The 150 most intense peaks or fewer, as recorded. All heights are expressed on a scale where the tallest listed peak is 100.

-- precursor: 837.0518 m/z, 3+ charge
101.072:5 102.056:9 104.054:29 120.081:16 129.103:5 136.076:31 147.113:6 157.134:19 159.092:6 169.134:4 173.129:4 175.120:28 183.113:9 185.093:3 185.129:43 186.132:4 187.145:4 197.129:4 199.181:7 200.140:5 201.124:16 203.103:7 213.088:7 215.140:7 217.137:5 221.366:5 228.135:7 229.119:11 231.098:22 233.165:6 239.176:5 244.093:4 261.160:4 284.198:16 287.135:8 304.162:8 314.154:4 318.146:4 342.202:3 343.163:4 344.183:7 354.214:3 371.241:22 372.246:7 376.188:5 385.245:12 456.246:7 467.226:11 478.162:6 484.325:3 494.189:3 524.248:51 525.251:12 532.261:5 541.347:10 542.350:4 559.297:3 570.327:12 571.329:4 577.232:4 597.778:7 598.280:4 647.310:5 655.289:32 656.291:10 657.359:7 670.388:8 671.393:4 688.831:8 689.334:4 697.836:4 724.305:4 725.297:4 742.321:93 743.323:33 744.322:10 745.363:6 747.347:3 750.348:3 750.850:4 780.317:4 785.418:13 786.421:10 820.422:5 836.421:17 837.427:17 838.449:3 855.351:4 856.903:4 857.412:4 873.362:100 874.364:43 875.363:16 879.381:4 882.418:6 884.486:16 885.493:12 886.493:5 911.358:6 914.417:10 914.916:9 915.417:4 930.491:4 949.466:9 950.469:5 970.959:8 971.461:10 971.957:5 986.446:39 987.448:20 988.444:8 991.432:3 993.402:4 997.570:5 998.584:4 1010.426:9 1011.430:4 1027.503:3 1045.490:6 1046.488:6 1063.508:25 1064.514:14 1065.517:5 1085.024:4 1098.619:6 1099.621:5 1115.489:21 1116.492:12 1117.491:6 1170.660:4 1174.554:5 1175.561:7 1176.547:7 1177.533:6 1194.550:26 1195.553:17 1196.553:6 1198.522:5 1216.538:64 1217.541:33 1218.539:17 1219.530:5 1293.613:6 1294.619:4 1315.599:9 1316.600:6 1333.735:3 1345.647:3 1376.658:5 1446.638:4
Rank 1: ALVTGQSYENMVTEIMSMGYER
Match probability: 99%
Other contenders: nothing close
PTMs: none; Calculated monoisotopic mass: 2508.1335 Da; Precursor error: +0.0 ppm; Share of listed intensity explained: 69%; Backbone bonds with an ion: 19 of 21; Source protein: UV excision repair protein RAD23 homolog B (RAD23B, P54727); Location: 183-204; Observed mass: 2508.134 Da; Residues the ladder does not order: A1-L2, G5-Q6
Labelled peaks:
| m/z | ion |
|---|---|
| 175.120 | y1 |
| 304.162 | y2 |
| 467.226 | y3 |
| 524.248 | y4 |
| 655.289 | y5 |
| 742.321 | y6 |
| 873.362 | y7 |
| 986.446 | y8 |
| 1115.489 | y9 |
| 1216.538 | y10 |
| 1315.599 | y11 |
| 1446.638 | y12 |
| 185.129 | b2 |
| 284.198 | b3 |
| 385.245 | b4 |
| 570.327 | b6 |
| 657.359 | b7 |
| 820.422 | b8 |
| 949.466 | b9 |
| 1063.508 | b10 |
| 1194.550 | b11 |
| 1293.613 | b12 |
| 287.135 | y2-NH3 |
| 724.305 | y6-H2O |
| 725.297 | y6-NH3 |
| 855.351 | y7-H2O |
| 1198.522 | y10-H2O |
| 1045.490 | b10-H2O |
| 1046.488 | b10-NH3 |
| 1176.547 | b11-H2O |
| 1177.533 | b11-NH3 |
| 1376.658 | b13-H2O |
| 157.134 | a2 |
| 173.129 | int VT-CO |
| 183.113 | int VT-H2O |
| 201.124 | int VT |
| 203.103 | int TE-CO |
| 213.088 | int TE-H2O |
| 231.098 | int TE |
| 244.093 | int EN |
| 344.183 | int TEI |
| 494.189 | int SYEN |
| 101.072 | Q immonium |
| 102.056 | E immonium |
| 104.054 | M immonium |
| 136.076 | Y immonium |
| 186.132 | b2 13C |
| 525.251 | y4 13C |
| 571.329 | b6 13C |
| 656.291 | y5 13C |
| 743.323 | y6 13C |
| 744.322 | y6 13C2 |
| 874.364 | y7 13C |
| 875.363 | y7 13C2 |
| 950.469 | b9 13C |
| 987.448 | y8 13C |
| 988.444 | y8 13C2 |
| 1064.514 | b10 13C |
| 1065.517 | b10 13C2 |
| 1116.492 | y9 13C |
| 1117.491 | y9 13C2 |
| 1195.553 | b11 13C |
| 1196.553 | b11 13C2 |
| 1217.541 | y10 13C |
| 1218.539 | y10 13C2 |
| 1294.619 | b12 13C |
| 1316.600 | y11 13C |

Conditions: Sampled organism(s): Homo sapiens. Sample details: material: bladder tissue; method: LC-MS/MS, Q Exactive HF. Frag. method: HCD.